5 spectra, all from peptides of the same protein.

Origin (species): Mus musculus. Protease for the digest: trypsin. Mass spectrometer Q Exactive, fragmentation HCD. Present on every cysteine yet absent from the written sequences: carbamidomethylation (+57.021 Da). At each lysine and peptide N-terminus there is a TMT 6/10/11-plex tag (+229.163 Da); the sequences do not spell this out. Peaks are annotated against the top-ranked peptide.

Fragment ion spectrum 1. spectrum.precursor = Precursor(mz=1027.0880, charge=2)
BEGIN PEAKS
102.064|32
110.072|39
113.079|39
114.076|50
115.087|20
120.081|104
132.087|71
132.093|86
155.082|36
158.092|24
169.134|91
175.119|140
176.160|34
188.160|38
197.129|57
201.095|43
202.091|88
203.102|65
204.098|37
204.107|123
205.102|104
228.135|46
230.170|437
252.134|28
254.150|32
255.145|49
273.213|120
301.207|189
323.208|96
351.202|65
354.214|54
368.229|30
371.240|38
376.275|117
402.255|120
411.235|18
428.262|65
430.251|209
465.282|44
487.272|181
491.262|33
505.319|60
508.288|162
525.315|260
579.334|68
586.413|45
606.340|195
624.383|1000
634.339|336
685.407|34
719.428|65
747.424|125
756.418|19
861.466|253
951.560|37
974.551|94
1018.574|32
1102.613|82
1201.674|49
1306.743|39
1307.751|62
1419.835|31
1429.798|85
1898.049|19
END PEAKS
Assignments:
y1 +R	175.119
y3 +PV	371.240
y4 +G	428.262
y5 +P	525.315
y6 +V	624.383
y9 +VID	951.560
y12 +NLQ	1306.743
y13 +I	1419.835
b1 +A	301.207
b2 +E	430.251
b3 +G	487.272
b4 +F	634.339
b5 +I	747.424
b6 +N	861.466
b7 +L	974.551
b8 +Q	1102.613
b9 +V	1201.674
b11 +ID	1429.798
y1-17	158.092
y3-17	354.214
y4-17	411.235
y5-17	508.288
a1	273.213
a2	402.255
a5	719.428
precursor-17(2+)	1018.574
internal-PG	155.082
internal-VP-28	169.134
internal-VP	197.129
internal-IN	228.135
internal-PGP	252.134
internal-VPG	254.150
internal-VPGP	351.202
imm. F	120.081
intact tag	230.170
y12 13C	1307.751
Candidate sequences:
1. AEGFINLQVIDVPGPVR - 0.99

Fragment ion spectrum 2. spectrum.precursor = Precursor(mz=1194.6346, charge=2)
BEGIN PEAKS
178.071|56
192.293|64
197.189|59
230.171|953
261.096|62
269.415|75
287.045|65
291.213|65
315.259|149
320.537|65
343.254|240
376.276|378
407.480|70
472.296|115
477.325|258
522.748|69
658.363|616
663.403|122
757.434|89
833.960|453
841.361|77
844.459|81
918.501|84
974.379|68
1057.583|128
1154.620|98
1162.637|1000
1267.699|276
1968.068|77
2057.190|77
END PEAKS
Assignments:
y1 +K	376.276
y2 +T	477.325
y3 +W	663.403
b1 +L	343.254
b2 +E	472.296
b4 +AD	658.363
b5 +V	757.434
b6 +S	844.459
b8 +GR	1057.583
a1	315.259
precursor-64(2+)	1162.637
intact tag	230.171
Candidate sequences:
1. LEADVSGRPPPTM[Oxidation]EWTK - 0.99

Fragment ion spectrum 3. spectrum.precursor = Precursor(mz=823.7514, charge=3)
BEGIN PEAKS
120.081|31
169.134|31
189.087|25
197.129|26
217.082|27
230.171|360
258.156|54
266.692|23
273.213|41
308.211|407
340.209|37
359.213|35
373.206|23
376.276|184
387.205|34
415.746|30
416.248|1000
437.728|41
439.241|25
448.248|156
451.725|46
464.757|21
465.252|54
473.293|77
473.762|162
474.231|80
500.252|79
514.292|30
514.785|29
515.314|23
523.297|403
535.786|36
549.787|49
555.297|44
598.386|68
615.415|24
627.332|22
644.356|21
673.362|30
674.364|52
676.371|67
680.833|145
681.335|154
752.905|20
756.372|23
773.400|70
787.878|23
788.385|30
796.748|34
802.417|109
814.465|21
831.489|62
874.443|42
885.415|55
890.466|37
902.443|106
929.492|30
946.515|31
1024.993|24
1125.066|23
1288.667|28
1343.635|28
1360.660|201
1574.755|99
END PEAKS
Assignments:
y1 +K	376.276
y2(2+) +R	266.692
y3(2+) +M[Oxidation]	340.209
y5(2+) +SE	448.248
y7(2+) +VD	555.297
b1 +E	359.213
b2 +R	515.314
b3 +E	644.356
b4 +E	773.400
b4(2+)	387.205
b5 +E	902.443
b5(2+)	451.725
b6(2+) +P	500.252
b7(2+) +V	549.787
b9 +FD	1360.660
b9(2+)	680.833
b11 +VD	1574.755
b11(2+)	787.878
y3-64	615.415
y3-64(2+)	308.211
y5-64	831.489
y5-64(2+)	416.248
y5-18(2+)	439.241
y6-64	946.515
y7-64(2+)	523.297
b3-17	627.332
b4-17	756.372
b5-17	885.415
b9-17	1343.635
a5	874.443
precursor-64(3+)	802.417
imm. F	120.081
intact tag	230.171
b9(2+) 13C	681.335
b11(2+) 13C	788.385
Candidate sequences:
1. EREEEPVFDVDSEM[Oxidation]RK - 0.99

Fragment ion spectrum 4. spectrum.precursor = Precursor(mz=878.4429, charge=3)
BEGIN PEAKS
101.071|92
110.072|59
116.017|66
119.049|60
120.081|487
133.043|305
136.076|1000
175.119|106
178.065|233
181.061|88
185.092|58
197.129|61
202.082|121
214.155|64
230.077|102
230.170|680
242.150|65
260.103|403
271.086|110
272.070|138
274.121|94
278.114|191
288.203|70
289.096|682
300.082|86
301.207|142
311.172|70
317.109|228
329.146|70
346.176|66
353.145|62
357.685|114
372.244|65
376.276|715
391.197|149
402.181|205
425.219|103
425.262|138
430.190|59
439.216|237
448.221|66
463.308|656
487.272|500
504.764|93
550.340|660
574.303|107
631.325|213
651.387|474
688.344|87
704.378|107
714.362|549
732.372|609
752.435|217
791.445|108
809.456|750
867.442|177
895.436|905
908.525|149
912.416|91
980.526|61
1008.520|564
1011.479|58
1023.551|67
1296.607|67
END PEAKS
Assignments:
y1 +K	376.276
y2 +S	463.308
y3 +S	550.340
y4 +T	651.387
y5 +T	752.435
y6 +G	809.456
y7 +V	908.525
y8 +D	1023.551
b1 +A	301.207
b2 +A	372.244
b3 +D	487.272
b4 +S	574.303
b5 +G	631.325
b6 +T	732.372
b7 +Y	895.436
b8 +I	1008.520
b10 +CQ	1296.607
y6-18	791.445
b6-18	714.362
a6	704.378
a7	867.442
a8	980.526
internal-SN	202.082
internal-QL-28	214.155
internal-ND	230.077
internal-QL	242.150
internal-IC	274.121
internal-CQ	289.096
internal-SND	317.109
internal-NDV	329.146
internal-ICQ	402.181
internal-LSND	430.190
imm. Q	101.071
imm. C(cam)	133.043
imm. Y	136.076
intact tag	230.170
Candidate sequences:
1. AADSGTYICQLSNDVGTTSSK - 0.99

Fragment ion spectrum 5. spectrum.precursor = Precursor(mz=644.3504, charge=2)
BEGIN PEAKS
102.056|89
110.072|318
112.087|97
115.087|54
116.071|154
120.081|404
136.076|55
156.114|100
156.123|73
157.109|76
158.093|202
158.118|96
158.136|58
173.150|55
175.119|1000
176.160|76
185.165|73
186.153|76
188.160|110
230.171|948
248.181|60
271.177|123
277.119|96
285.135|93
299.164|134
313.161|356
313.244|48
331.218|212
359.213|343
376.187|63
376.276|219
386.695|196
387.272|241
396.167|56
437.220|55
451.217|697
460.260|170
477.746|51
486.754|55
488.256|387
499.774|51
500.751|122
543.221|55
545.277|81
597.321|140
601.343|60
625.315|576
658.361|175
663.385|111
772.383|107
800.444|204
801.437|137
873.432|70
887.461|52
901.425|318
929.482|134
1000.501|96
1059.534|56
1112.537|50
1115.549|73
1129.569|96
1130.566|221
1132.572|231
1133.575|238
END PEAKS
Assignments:
y1 +R	175.119
y3 +VL	387.272
y5 +FE	663.385
y6 +H	800.444
y7 +E	929.482
b1 +E	359.213
b2 +E	488.256
b3 +H	625.315
b4 +F	772.383
b4(2+)	386.695
b5 +E	901.425
b5(2+)	451.217
b6 +V	1000.501
b6(2+)	500.751
y1-18	157.109
y1-17	158.093
y2-17	271.177
a1	331.218
a2	460.260
a3	597.321
a5	873.432
internal-FE	277.119
internal-HF	285.135
internal-FEV	376.187
internal-EHFE	543.221
imm. E	102.056
imm. H	110.072
imm. R-17	112.087
imm. F	120.081
intact tag	230.171
Candidate sequences:
1. EEHFEVLR - 0.99

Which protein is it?
Titin (Ttn, A2ASS6).